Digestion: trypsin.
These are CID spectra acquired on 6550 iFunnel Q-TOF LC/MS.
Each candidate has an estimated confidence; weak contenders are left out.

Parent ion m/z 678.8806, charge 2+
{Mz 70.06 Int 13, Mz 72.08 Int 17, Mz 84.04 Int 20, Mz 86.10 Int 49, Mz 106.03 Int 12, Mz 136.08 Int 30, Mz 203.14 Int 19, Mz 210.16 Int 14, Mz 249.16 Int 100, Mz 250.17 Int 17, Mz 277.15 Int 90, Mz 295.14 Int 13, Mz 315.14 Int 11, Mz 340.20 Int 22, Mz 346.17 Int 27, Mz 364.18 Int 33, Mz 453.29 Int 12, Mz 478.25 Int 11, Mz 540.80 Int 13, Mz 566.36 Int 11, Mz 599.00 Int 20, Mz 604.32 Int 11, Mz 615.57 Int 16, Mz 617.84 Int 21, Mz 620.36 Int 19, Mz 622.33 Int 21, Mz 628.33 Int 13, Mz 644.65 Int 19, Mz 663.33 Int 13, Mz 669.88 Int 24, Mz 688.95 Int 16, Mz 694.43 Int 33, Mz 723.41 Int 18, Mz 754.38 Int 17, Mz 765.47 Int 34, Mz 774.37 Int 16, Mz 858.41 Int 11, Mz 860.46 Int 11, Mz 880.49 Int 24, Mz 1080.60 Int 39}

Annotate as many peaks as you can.
ion	m/z
y2	203.14
y3	340.20
y4	453.29
y5	566.36
y7	694.43
y8	765.47
y9	880.49
y11	1080.60
y11²⁺	540.80
y12²⁺	622.33
b2	277.15
b3	364.18
b6	663.33
b3-H2O	346.17
b12-H2O²⁺	604.32
a2	249.16
precursor-H2O²⁺	669.88
imm. L/I	86.10
imm. Y	136.08

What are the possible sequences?
#1 LYSLDAGAIIHAL (confidence 0.99)

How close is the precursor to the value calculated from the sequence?
Error +1.3 ppm vs. calculated m/z 678.8797.